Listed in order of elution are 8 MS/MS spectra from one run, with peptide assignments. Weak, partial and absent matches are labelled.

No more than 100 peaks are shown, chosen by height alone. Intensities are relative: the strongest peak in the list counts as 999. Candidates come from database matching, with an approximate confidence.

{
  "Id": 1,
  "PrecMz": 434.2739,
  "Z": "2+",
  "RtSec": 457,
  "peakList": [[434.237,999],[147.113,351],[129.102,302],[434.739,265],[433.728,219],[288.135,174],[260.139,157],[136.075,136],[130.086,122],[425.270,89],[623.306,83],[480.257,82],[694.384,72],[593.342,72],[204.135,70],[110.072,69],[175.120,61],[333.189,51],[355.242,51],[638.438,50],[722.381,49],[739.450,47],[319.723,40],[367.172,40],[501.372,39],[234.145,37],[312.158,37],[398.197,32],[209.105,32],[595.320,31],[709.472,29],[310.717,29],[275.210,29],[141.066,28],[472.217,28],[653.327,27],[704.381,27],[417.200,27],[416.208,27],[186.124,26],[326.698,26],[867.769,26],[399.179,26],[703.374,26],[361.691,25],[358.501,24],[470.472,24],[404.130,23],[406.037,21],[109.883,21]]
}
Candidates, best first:
  GTAHIIKK, 0.95
Mods: none
Bond coverage: 6 of 7
Peak labels: 110.07: imm H; 129.10: y1-18; 130.09: y1-17; 141.07: b2-18; 147.11: y1; 275.21: y2; 319.72: y5^2; 355.24: y6^2; 367.17: b4; 425.27: precursor-18^2; 480.26: b5; 501.37: y4; 593.34: b6; 638.44: y5; 709.47: y6

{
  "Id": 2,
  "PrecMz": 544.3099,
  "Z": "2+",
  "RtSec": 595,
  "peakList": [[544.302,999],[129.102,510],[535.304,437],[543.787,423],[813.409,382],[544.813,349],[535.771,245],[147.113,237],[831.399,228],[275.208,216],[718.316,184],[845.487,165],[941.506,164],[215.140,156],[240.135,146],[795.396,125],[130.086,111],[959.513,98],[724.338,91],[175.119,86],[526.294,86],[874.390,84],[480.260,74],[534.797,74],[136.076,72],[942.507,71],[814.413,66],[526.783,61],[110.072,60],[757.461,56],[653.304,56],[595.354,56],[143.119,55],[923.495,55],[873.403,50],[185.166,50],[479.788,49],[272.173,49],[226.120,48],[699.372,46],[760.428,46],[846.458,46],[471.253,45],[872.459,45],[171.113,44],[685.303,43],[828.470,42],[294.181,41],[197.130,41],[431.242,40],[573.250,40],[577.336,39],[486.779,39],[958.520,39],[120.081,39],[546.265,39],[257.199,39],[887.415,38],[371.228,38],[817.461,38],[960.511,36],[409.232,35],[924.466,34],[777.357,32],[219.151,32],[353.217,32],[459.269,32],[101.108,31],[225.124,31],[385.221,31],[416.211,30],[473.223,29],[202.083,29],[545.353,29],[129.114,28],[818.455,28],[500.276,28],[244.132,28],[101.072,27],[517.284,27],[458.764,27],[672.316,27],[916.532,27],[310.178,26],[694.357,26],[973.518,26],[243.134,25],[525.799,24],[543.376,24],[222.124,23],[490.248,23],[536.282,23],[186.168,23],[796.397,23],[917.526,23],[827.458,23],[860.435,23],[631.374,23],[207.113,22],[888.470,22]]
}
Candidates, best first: unknown

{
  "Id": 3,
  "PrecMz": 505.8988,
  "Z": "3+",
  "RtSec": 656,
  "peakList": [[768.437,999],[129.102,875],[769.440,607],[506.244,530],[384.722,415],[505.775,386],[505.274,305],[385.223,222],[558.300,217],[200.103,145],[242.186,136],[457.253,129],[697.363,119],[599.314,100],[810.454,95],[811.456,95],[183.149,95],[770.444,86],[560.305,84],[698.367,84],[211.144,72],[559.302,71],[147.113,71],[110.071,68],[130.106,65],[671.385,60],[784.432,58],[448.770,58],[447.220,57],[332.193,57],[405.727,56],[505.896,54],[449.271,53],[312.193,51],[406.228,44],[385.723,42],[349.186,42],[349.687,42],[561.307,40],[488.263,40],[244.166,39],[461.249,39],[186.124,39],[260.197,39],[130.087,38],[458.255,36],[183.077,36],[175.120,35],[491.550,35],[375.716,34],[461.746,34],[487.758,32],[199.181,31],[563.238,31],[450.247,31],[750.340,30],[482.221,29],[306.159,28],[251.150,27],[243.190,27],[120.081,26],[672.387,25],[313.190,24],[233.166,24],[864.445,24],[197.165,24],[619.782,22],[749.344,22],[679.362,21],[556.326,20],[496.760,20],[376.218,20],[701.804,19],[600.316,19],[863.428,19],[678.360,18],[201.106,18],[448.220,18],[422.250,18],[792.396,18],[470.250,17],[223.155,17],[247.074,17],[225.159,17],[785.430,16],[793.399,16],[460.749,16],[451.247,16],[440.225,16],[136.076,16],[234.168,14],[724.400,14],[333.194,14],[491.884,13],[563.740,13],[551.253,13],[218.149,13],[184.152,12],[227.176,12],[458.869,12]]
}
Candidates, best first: no reliable match
Part of the spectrum fits: AQLHIDGGAK (2+), giving 147.11: y1; 200.10: b2; 218.15: y2; 332.19: y4; 447.22: y5; 450.25: b4; 560.31: y6; 678.36: b6; 697.36: y7; 792.40: b8

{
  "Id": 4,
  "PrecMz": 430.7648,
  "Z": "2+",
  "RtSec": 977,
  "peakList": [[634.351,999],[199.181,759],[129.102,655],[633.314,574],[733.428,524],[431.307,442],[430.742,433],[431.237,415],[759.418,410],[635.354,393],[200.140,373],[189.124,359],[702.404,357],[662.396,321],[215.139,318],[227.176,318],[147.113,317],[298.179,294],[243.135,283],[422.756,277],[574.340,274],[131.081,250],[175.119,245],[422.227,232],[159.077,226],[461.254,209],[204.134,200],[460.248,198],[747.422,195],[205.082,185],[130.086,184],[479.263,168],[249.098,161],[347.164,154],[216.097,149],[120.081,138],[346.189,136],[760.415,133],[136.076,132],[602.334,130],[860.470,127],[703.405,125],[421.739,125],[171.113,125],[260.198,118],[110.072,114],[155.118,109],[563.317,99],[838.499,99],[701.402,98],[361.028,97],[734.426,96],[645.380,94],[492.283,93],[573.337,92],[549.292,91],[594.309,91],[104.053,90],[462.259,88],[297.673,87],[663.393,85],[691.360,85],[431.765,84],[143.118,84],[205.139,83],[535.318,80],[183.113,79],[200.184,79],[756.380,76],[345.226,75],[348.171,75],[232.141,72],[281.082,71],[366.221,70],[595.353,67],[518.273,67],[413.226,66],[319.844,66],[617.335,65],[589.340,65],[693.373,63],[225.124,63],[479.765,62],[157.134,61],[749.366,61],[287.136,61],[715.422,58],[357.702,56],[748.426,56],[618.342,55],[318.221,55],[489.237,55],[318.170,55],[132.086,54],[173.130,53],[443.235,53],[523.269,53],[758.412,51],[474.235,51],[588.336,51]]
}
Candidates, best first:
  IIASTSLR, 0.50
Peak labels: 175.12: y1; 199.18: a2; 200.18: a2 M+1; 227.18: b2; 563.32: y5; 634.35: y6; 635.35: y6 M+1
Likely co-fragmented peptide: TGGALLGDR (2+), giving 159.08: b2; 216.10: b3; 287.14: b4; 460.25: y4; 573.34: y5; 758.41: y8

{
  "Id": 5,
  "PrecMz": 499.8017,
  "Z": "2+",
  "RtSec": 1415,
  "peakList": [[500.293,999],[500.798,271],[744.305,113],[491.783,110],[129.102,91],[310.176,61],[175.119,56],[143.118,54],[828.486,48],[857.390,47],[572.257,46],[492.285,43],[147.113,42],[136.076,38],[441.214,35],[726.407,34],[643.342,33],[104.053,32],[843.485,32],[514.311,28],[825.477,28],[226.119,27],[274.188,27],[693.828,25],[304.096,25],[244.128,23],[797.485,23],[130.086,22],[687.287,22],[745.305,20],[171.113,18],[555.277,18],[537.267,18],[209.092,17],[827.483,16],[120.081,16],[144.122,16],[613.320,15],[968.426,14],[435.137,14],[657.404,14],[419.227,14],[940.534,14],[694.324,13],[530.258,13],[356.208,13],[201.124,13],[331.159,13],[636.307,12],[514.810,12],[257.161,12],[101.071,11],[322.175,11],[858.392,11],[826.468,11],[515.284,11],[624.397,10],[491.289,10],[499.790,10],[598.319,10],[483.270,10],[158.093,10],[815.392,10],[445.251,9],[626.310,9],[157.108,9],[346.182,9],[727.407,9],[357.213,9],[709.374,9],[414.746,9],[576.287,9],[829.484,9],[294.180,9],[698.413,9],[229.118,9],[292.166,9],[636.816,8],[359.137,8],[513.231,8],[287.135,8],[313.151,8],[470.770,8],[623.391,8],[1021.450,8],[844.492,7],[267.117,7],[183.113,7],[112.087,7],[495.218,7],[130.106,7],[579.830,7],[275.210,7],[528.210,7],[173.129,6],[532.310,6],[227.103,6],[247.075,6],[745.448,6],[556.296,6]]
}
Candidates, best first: no peptide assigned

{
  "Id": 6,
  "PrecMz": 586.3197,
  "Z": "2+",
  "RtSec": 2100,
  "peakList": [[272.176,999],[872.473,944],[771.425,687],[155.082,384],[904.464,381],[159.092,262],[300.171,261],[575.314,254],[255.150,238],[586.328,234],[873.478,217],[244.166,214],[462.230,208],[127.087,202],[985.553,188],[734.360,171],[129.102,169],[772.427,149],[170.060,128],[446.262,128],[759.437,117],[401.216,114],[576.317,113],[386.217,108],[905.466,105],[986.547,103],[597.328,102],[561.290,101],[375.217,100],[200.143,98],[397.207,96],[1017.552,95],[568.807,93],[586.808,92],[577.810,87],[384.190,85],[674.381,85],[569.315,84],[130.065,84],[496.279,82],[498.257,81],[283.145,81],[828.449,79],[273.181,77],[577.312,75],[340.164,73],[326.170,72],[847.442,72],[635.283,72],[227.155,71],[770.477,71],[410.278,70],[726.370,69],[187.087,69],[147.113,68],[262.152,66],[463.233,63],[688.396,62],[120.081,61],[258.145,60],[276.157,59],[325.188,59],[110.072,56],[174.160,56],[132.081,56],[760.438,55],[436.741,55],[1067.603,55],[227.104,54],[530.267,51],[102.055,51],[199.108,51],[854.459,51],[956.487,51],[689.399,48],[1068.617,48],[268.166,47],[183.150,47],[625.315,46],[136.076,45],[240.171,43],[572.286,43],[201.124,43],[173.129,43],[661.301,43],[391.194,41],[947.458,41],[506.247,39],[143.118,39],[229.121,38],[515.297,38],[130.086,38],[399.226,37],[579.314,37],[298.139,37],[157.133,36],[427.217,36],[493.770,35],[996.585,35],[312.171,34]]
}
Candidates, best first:
  WITPLDAVEK, 0.90
Mods: none
Bond coverage: 9 of 9
Peak labels: 102.06: imm E; 129.10: y1-18; 130.09: y1-17; 147.11: y1; 159.09: imm W; 199.11: int. TP; 258.15: y2-18; 272.18: a2; 273.18: a2 M+1; 276.16: y2; 300.17: b2; 326.17: int. PLD; 375.22: y3; 386.22: y7^2; 397.21: int. PLDA; 399.23: int. LDAV; 401.22: b3; 427.22: int. TPLD; 436.74: y8^2; 446.26: y4; 496.28: int. PLDAV; 561.29: y5; 577.31: precursor-18^2; 577.81: precursor-17^2; 674.38: y6; 726.37: b6; 771.43: y7; 772.43: y7 M+1; 854.46: y8-18; 872.47: y8; 873.48: y8 M+1; 985.55: y9

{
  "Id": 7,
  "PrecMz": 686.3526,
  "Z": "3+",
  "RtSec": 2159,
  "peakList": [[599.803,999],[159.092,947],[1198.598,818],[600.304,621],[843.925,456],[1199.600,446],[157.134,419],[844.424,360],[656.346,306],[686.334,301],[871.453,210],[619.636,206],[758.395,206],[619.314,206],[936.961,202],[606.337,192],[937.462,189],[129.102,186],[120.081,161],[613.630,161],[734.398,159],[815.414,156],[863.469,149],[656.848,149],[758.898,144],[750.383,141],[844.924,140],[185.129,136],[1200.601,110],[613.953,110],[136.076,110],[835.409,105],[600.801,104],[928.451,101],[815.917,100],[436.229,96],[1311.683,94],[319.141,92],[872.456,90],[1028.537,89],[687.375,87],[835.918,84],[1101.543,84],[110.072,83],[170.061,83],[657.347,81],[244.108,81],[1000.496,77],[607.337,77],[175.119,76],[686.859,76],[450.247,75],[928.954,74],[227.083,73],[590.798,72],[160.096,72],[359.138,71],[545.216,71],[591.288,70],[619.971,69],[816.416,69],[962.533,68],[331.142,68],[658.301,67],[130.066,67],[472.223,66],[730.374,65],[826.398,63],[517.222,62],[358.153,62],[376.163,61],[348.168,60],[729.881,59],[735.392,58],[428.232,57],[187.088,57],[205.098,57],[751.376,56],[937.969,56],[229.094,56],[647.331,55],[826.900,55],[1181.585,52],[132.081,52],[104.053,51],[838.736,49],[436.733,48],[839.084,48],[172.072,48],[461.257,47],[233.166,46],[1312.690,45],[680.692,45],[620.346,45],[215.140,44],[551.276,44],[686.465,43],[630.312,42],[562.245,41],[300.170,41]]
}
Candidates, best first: unknown

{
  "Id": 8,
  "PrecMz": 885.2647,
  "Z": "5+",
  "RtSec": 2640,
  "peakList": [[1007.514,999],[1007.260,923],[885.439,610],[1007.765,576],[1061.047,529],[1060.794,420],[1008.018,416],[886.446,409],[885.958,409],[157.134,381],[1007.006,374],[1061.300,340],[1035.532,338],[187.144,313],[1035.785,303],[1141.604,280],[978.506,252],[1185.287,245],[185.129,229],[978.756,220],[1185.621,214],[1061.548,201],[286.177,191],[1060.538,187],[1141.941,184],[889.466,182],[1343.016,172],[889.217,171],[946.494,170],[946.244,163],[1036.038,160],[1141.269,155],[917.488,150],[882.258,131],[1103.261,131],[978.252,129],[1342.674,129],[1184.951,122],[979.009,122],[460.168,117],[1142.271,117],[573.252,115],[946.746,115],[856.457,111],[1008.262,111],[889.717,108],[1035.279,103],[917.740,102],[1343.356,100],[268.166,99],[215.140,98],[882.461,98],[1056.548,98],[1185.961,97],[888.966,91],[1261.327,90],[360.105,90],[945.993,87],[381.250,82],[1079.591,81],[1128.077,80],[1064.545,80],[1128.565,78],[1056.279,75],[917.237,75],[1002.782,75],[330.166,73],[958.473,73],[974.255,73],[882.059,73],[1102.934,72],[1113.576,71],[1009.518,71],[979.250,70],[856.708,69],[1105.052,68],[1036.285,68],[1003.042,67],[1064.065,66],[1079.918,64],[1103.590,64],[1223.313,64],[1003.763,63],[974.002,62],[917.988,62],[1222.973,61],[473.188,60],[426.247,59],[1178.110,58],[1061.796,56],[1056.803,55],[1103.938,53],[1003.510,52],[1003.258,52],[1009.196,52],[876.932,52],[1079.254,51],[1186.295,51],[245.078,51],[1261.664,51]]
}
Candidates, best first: no reliable match

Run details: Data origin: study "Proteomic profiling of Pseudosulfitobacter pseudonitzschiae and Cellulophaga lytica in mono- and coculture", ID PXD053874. Organisms in this study: Cellulophaga lytica and Pseudosulfitobacter pseudonitzschiae. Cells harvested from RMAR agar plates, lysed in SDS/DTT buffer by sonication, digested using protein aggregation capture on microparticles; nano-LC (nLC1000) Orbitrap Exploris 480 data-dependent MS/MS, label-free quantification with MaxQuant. Experimental condition: material: cells from agar colonies; medium: RMAR agar (1.2% agar). The proteins underwent trypsin digestion. The instrument was Orbitrap Exploris 480, and the fragmentation method was HCD.